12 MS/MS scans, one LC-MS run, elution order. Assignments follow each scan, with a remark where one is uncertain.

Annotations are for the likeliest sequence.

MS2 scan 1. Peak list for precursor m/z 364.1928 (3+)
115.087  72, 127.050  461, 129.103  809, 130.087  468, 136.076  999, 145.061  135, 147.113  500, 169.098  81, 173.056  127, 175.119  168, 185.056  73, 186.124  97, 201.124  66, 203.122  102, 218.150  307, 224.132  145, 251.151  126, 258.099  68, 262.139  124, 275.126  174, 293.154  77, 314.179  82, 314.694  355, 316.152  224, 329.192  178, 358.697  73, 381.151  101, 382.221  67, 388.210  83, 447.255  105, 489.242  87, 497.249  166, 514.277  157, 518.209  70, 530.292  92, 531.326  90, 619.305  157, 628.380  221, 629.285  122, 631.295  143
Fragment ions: 129.103 is y1-H2O; 130.087 is y1-NH3; 147.113 is y1; 201.124 is y2-NH3; 218.150 is y2; 251.151 is b2; 316.152 is b5²⁺; 381.151 is internal HQD; 388.210 is b3; 489.242 is y8²⁺; 518.209 is internal HHQD; 631.295 is b5
Top hit: LHHQDIEAK
Match confidence: firm, 99%
Competing matches: none
Matched intensity: 38%

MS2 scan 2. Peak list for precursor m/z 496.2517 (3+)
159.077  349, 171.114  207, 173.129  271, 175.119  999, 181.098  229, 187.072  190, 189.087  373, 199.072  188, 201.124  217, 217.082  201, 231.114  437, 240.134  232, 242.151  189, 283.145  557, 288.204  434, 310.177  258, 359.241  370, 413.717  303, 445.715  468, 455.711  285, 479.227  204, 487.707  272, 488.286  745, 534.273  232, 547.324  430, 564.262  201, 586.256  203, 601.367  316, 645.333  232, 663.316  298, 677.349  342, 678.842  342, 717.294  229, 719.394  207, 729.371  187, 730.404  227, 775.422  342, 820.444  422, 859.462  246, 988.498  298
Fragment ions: 283.145 is a2; 719.394 is y6; 820.444 is y7
Top hit: FYQEVTDDKTLK
Match confidence: tentative, 60%
Competing matches: none
Likely co-fragmented peptide: LQEKEEEIEAIR, charge 3, m/z 496.26; its peaks: 175.119 is y1; 242.151 is b2; 288.204 is y2; 359.241 is y3; 488.286 is y4; 601.367 is y5; 730.404 is y6; 988.498 is y8

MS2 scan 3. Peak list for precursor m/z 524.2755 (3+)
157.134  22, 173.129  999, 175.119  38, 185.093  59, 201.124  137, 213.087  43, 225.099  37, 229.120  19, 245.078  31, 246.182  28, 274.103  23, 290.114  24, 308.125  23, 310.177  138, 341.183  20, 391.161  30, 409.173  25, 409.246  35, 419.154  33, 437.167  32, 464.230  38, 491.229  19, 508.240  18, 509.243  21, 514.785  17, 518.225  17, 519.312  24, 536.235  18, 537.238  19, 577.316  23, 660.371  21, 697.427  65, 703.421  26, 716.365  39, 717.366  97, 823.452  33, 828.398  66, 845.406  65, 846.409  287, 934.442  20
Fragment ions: 173.129 is y3²⁺; 185.093 is a2; 213.087 is b2; 246.182 is y2; 341.183 is internal PDK; 697.427 is y7
Top hit: DPYGTPDKPGTPVVK
Match confidence: good, 90%
Competing matches: none
Matched intensity: 44%

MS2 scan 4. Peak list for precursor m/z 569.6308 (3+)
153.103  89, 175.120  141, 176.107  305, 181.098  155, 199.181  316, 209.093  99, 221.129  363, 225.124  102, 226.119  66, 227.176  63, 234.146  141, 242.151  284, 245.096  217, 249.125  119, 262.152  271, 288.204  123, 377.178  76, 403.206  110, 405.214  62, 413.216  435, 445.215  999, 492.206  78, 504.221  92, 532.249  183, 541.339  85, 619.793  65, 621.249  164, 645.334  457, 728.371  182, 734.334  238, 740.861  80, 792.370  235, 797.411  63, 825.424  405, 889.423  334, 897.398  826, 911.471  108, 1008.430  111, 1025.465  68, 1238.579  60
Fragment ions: 199.181 is a2; 227.176 is b2; 234.146 is y2; 619.793 is y10²⁺; 728.371 is b12-H2O²⁺; 740.861 is y12²⁺; 797.411 is y13²⁺; 1238.579 is y10
Top hit: IINKHDDLYM[Oxidation]TLSK
Match confidence: good, 90%
Competing matches: none
Matched intensity: 12%
Likely co-fragmented peptide: IQYLEDDSR, charge 2, m/z 569.77; its peaks: 175.120 is y1; 242.151 is b2; 262.152 is y2; 377.178 is y3; 405.214 is b3; 492.206 is y4; 621.249 is y5; 734.334 is y6; 897.398 is y7; 1025.465 is y8

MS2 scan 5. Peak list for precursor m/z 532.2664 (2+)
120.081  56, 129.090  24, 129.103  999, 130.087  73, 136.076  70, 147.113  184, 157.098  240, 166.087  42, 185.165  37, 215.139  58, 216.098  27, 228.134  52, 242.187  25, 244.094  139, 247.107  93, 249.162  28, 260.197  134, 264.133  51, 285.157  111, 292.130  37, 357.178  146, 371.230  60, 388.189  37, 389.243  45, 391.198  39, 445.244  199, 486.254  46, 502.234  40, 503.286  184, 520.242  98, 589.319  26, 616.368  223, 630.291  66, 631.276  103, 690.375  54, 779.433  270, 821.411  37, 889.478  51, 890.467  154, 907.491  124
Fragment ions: 129.103 is y1-H2O; 130.087 is y1-NH3; 147.113 is y1; 215.139 is a2; 589.319 is y5; 690.375 is y6; 821.411 is y7
Top hit: ELMTELAEK
Match confidence: good, 90%
Competing matches: none
Matched intensity: 32%
Likely co-fragmented peptide: GVQYLNEIK, charge 2, m/z 532.29; its peaks: 157.098 is b2; 260.197 is y2; 285.157 is b3; 503.286 is y4; 616.368 is y5; 779.433 is y6; 907.491 is y7

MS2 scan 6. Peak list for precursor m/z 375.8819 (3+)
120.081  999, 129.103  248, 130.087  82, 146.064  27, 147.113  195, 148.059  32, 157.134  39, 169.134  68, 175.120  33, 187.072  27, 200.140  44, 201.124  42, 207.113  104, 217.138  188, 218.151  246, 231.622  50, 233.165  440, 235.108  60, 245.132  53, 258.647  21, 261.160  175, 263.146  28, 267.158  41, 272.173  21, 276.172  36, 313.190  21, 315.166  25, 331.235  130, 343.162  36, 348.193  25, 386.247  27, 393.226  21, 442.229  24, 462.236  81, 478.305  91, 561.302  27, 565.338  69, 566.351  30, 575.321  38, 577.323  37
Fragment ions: 120.081 is F immonium; 129.103 is y1-H2O; 130.087 is y1-NH3; 147.113 is y1; 187.072 is internal AD; 200.140 is y2-H2O; 201.124 is y2-NH3; 207.113 is internal SF-CO; 218.151 is y2; 231.622 is b4²⁺; 233.165 is internal FL-CO; 235.108 is internal SF; 261.160 is internal FL; 276.172 is b2; 315.166 is internal KAD; 331.235 is y3; 348.193 is internal SFL; 462.236 is b4; 478.305 is y4; 561.302 is b5; 565.338 is y5
Top hit: FKADVSFLAK
Match confidence: firm, 99%
Competing matches: none
Matched intensity: 80%

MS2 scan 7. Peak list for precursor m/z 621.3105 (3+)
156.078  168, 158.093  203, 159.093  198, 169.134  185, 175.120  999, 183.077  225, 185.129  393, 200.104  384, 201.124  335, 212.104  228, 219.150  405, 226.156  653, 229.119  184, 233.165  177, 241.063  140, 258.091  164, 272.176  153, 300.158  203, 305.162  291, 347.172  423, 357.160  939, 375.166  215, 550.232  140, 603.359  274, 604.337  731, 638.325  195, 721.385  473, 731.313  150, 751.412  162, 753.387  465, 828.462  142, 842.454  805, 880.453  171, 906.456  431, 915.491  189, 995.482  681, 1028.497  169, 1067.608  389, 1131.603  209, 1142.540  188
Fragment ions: 158.093 is y1-NH3; 159.093 is W immonium; 175.120 is y1; 212.104 is internal PGG; 258.091 is b2; 357.160 is b3; 375.166 is internal PGGY; 721.385 is y13-CH4SO²⁺; 731.313 is b7; 753.387 is y13²⁺; 842.454 is y7-CH4SO; 906.456 is y7; 1067.608 is y9-CH4SO; 1131.603 is y9
Top hit: C[Carbamidomethyl]PVPGGYPKPTISWM[Oxidation]R
Match confidence: good, 90%
Competing matches: none
Matched intensity: 44%

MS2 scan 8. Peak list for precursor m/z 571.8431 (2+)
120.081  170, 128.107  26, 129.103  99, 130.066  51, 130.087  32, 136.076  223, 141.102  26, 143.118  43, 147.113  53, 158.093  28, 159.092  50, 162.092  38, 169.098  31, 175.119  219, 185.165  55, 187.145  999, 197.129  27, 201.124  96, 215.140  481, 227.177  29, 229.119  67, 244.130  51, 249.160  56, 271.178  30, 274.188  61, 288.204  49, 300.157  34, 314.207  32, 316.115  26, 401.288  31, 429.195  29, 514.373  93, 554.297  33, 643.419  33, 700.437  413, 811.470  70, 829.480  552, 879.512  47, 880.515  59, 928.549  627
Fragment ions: 158.093 is y1-NH3; 175.119 is y1; 187.145 is a2; 197.129 is b2-H2O; 201.124 is internal VE-CO; 215.140 is b2; 227.177 is internal LI; 229.119 is internal VE; 271.178 is y2-NH3; 288.204 is y2; 300.157 is internal GEL; 314.207 is b3; 316.115 is internal EGE; 401.288 is y3; 514.373 is y4; 643.419 is y5; 700.437 is y6; 811.470 is y7-H2O; 829.480 is y7; 928.549 is y8
Top hit: TLVEGELIIR
Match confidence: firm, 99%
Competing matches: none
Matched intensity: 76%

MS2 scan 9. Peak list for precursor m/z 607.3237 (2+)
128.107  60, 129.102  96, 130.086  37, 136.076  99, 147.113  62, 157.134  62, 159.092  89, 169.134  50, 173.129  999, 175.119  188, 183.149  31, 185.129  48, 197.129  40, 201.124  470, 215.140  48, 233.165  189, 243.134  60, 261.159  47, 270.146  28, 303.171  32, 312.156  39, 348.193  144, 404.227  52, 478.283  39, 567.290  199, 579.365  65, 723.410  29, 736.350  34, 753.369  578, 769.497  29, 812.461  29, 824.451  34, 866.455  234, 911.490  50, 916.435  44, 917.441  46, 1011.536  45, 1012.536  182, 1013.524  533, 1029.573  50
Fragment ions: 136.076 is Y immonium; 159.092 is W immonium; 173.129 is a2; 175.119 is y1; 201.124 is b2; 233.165 is internal FI-CO; 261.159 is internal FI; 348.193 is b3; 404.227 is y3; 567.290 is y4; 736.350 is y5-NH3; 753.369 is y5; 866.455 is y6; 1013.524 is y7
Top hit: TVFIWYQTR
Match confidence: firm, 99%
Competing matches: none
Matched intensity: 74%

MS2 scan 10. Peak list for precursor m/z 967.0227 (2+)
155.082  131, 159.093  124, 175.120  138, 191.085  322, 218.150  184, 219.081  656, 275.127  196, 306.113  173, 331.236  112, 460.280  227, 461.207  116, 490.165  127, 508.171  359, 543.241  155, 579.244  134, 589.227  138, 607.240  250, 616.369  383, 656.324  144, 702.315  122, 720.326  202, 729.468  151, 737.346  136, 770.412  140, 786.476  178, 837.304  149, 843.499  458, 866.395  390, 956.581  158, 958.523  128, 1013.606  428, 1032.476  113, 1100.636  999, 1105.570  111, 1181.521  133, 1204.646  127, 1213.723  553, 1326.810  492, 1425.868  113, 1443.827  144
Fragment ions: 155.082 is b2-CH4SO; 191.085 is a2; 218.150 is y2; 219.081 is b2; 306.113 is b3; 331.236 is y3; 460.280 is y4; 490.165 is b5-H2O; 508.171 is b5; 543.241 is b6-CH4SO; 579.244 is a6; 589.227 is b6-H2O; 607.240 is b6; 616.369 is y6; 656.324 is b7-CH4SO; 702.315 is b7-H2O; 720.326 is b7; 786.476 is y8; 843.499 is y9; 956.581 is y10; 1013.606 is y11; 1100.636 is y12; 1213.723 is y13; 1326.810 is y14; 1425.868 is y15
Top hit: M[Oxidation]ASSDVLISGLGGLGVEIAK
Match confidence: firm, 99%
Competing matches: none
Matched intensity: 76%

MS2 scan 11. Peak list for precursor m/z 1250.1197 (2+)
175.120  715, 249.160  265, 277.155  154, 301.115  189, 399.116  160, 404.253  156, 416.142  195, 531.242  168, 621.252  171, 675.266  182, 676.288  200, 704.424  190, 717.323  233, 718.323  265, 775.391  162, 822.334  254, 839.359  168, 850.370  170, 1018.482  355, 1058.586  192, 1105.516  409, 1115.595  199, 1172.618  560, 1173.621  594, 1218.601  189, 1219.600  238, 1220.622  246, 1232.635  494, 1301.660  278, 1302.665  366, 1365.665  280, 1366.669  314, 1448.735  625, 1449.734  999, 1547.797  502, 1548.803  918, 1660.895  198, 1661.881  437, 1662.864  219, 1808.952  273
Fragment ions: 249.160 is a2; 277.155 is b2; 301.115 is internal NDA; 416.142 is internal DNDA; 621.252 is b5; 675.266 is b6-NH3; 704.424 is y6; 822.334 is b7-NH3; 839.359 is b7; 1115.595 is y10; 1172.618 is y11; 1173.621 is y11 13C; 1301.660 is y12; 1302.665 is y12 13C; 1448.735 is y13; 1449.734 is y13 13C; 1547.797 is y14; 1548.803 is y14 13C; 1660.895 is y15
Top hit: YLDNDAFIVFEGGPQETTELLK
Match confidence: good, 90%
Competing matches: none
Matched intensity: 54%

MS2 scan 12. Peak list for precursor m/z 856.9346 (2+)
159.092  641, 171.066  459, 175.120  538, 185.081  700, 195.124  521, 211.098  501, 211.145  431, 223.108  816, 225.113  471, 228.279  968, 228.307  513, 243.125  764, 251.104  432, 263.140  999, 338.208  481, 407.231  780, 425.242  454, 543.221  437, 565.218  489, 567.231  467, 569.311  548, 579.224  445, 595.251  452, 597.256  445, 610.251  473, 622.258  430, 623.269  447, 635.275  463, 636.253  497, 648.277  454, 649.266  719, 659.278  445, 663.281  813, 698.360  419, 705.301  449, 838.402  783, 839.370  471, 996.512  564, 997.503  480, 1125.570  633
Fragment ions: 338.208 is b3; 407.231 is b4-H2O; 425.242 is b4; 569.311 is y4; 698.360 is y5; 996.512 is y8; 997.503 is b9-H2O; 1125.570 is y9
Top hit: [Gln->pyro-Glu]-QIISYEGQLEFQFK
Match confidence: good, 90%
Competing matches: none
Matched intensity: 20%

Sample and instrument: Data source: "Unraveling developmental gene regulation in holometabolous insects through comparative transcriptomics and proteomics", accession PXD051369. The origin of the sample is Bombyx mori. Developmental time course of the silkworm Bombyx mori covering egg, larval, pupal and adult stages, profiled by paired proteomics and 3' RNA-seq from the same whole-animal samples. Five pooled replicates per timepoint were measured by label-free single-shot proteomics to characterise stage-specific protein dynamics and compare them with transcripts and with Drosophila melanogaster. The sample: material: whole animal; time: pupa, day 3 post-pupation; stage: pupa. Protein cleavage by trypsin. Fragment spectra were generated by HCD and measured on Orbitrap Exploris 480.